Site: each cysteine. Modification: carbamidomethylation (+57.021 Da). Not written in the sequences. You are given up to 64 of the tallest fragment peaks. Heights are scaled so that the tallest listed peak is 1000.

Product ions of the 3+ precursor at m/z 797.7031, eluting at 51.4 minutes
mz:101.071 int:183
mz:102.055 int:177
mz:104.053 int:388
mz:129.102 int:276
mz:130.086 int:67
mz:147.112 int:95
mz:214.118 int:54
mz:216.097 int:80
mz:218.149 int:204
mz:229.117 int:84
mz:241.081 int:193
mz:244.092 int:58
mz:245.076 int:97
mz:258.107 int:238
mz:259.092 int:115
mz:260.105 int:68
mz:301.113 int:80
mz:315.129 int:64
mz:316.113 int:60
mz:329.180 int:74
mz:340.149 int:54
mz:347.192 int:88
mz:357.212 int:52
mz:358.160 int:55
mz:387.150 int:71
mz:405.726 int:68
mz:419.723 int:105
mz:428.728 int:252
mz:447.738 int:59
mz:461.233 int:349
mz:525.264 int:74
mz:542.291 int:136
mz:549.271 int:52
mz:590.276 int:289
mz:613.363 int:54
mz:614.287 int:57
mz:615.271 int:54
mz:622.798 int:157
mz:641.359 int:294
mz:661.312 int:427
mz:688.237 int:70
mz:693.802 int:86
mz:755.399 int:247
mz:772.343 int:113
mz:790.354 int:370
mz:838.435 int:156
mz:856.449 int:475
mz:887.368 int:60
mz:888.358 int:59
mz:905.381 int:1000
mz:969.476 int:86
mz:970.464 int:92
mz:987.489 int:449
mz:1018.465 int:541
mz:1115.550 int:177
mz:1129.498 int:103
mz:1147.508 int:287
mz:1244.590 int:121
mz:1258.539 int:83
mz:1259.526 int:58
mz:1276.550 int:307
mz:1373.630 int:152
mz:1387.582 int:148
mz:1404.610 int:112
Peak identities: 147.112 (y1); 218.149 (y2); 347.192 (y3); 461.233 (y4); 590.276 (y5); 661.312 (y6); 790.354 (y7); 905.381 (y8); 1018.465 (y9); 1147.508 (y10); 1276.550 (y11); 1404.610 (y12); 357.212 (b3); 542.291 (b5); 641.359 (b6); 755.399 (b7); 856.449 (b8); 428.728 (b8++); 987.489 (b9); 1115.550 (b10); 1244.590 (b11); 622.798 (b11++); 1373.630 (b12); 129.102 (y1-H2O); 130.086 (y1-NH3); 329.180 (y3-H2O); 772.343 (y7-H2O); 887.368 (y8-H2O); 888.358 (y8-NH3); 1129.498 (y10-H2O); 1258.539 (y11-H2O); 1259.526 (y11-NH3); 1387.582 (y12-NH3); 693.802 (y12-H2O++); 525.264 (b5-NH3); 838.435 (b8-H2O); 419.723 (b8-H2O++); 969.476 (b9-H2O); 970.464 (b9-NH3); 549.271 (b10-H2O++); 614.287 (b11-NH3++); 613.363 (a6); 214.118 (VN internal); 216.097 (NT internal); 229.117 (LD internal); 241.081 (EE-H2O internal); 244.092 (EN internal); 245.076 (DE internal); 258.107 (QE internal); 259.092 (EE internal); 260.105 (MQ internal); 301.113 (DGQ internal); 315.129 (AEN internal); 316.113 (DEA internal); 340.149 (ELD-H2O internal); 358.160 (ELD internal); 387.150 (QEE internal); 101.071 (immonium Q); 102.055 (immonium E); 104.053 (immonium M)
Assignment: KLDGQVNTMQEELDEAENEAK, probability 99%
Modified residues: none | Chemical formula: C97H159N27O41S | Bonds covered: 17 of 20 | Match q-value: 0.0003 | From protein: Myosin heavy chain, striated muscle-like isoform X1 (LOC116299520, A0A6P8IE54) | Neutral mass: 2390.087 Da | Residues whose order the peaks leave open: K1-D3, G4-Q5

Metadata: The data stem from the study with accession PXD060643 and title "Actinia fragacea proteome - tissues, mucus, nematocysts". The biological material was derived from Actinia fragacea. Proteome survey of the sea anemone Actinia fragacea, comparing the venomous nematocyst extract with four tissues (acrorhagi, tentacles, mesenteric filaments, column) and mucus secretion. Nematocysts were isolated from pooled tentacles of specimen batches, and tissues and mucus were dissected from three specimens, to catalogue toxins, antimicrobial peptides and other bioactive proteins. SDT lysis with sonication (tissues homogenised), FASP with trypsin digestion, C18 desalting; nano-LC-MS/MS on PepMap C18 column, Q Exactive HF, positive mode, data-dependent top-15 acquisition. Conditions of this sample: extract: SDT buffer protein extract, trypsin digest. The peptides result from digestion with trypsin. Instrument used: Q Exactive HF.